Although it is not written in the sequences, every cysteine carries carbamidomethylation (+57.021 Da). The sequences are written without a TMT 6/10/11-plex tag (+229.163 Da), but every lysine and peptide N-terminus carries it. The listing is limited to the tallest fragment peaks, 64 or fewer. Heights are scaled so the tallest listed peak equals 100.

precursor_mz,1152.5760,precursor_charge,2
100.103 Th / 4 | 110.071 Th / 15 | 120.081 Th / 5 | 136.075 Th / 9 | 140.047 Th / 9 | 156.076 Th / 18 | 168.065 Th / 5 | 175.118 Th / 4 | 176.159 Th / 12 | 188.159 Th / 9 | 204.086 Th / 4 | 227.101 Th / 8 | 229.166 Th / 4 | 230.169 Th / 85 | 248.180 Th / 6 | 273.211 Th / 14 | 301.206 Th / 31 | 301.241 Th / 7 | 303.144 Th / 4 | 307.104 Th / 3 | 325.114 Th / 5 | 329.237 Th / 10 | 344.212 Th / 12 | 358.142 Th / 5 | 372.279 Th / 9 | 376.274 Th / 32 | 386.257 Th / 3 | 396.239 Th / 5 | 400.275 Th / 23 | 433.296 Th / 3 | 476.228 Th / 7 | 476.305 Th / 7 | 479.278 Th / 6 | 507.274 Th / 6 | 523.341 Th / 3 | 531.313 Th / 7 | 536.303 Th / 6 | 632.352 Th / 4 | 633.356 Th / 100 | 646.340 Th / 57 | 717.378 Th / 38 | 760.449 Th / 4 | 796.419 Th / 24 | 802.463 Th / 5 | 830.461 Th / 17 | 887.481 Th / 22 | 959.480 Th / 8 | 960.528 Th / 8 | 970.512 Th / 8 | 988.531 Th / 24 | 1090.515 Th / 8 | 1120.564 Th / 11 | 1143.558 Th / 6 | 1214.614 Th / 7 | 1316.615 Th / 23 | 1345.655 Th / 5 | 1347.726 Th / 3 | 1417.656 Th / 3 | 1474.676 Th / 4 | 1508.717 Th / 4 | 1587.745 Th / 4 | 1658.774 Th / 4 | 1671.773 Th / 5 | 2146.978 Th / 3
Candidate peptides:
1. AVMDALGTPEMYYPCK - near certain
Modifications: only the fixed ones; Calculated mass: 2303.1406 Da; Precursor error: -1.4 ppm; Cleavages seen: 14 of 15; Protein's organism: Nematostella vectensis
Annotation: 136.075 [imm Y], 227.101 [internal PE], 230.169 [whole tag], 273.211 [a1], 301.206 [b1], 358.142 [internal PEM], 372.279 [a2], 376.274 [y1], 400.275 [b2], 531.313 [b3], 536.303 [y2], 633.356 [y3], 646.340 [b4], 717.378 [b5], 796.419 [y4], 802.463 [a6], 830.461 [b6], 887.481 [b7], 959.480 [y5], 960.528 [a8], 970.512 [b8-H2O], 988.531 [b8], 1090.515 [y6], 1143.558 [parent-H2O^2+], 1214.614 [b10], 1316.615 [y8], 1345.655 [b11], 1417.656 [y9], 1474.676 [y10], 1508.717 [b12], 1671.773 [b13]

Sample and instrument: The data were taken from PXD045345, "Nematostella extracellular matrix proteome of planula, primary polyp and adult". Species: Nematostella vectensis. The sample: material: decellularized mesoglea (extracellular matrix). Digestion of the proteins employed trypsin. MS used: Q Exactive.